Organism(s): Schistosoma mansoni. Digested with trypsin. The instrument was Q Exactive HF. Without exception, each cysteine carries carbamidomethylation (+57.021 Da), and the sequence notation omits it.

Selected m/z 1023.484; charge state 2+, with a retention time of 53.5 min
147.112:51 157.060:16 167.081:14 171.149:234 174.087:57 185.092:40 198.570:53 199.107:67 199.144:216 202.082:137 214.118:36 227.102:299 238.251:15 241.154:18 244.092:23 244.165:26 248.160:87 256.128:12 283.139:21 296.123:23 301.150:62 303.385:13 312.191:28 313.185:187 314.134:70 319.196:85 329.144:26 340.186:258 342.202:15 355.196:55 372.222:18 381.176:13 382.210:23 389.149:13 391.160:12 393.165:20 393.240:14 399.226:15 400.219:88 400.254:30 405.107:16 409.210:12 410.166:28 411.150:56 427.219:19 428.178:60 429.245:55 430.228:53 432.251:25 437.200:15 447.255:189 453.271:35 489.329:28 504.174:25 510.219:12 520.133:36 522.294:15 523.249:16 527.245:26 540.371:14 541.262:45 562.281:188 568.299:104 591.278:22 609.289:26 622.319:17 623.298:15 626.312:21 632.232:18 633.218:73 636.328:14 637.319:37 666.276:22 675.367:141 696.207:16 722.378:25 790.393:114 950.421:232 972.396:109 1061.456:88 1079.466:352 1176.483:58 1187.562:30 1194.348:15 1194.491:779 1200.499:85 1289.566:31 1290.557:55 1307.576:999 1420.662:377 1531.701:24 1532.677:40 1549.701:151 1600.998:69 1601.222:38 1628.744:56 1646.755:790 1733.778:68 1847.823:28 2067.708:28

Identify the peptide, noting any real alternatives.
VVNSPEILDECDIDQATK
Confidence: 99%
Next best: none found

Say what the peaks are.
147.112 [y1+], 167.081 [internal SP-H2O], 171.149 [a2+], 174.087 [internal NS-CO], 185.092 [internal SP], 199.107 [internal PE-CO], 199.144 [b2+], 202.082 [internal NS], 214.118 [internal VN], 227.102 [internal PE], 244.092 [internal DQ], 248.160 [y2+], 283.139 [internal VNS-H2O], 296.123 [internal SPE-H2O], 301.150 [internal VNS], 313.185 [b3+], 314.134 [internal SPE], 319.196 [y3+], 340.186 [internal PEI], 342.202 [internal ILD], 372.222 [a4+], 382.210 [b4-H2O+], 389.149 [internal CDI], 400.219 [b4+], 405.107 [internal DEC], 427.219 [internal SPEI], 428.178 [internal NSPE], 429.245 [y4-H2O+], 430.228 [y4-NH3+], 447.255 [y4+], 453.271 [internal PEIL], 504.174 [internal CDID], 520.133 [internal DECD], 562.281 [y5+], 568.299 [internal PEILD], 609.289 [b6-NH3+], 626.312 [b6+], 675.367 [y6+], 790.393 [y7+], 950.421 [y8+], 1061.456 [y9-H2O+], 1079.466 [y9+], 1176.483 [y10-H2O+], 1194.491 [y10+], 1289.566 [y11-H2O+], 1290.557 [y11-NH3+], 1307.576 [y11+], 1420.662 [y12+], 1531.701 [y13-H2O+], 1532.677 [y13-NH3+], 1549.701 [y13+], 1628.744 [y14-H2O+], 1646.755 [y14+], 1733.778 [y15+], 1847.823 [y16+]

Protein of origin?
Eukaryotic translation initiation factor 2 subunit 1 (Q95W35), residues 154 to 171.

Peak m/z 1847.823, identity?
Peak at m/z 1847.823, assigned y16+: the last 16 residues (NSPEILDECDIDQATK), charge 1+.

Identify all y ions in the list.
y1, y2, y3, y4, y5, y6, y7, y8, y9, y10, y11, y12, y13, y14, y15 and y16.

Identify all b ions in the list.
b2, b3, b4 and b6.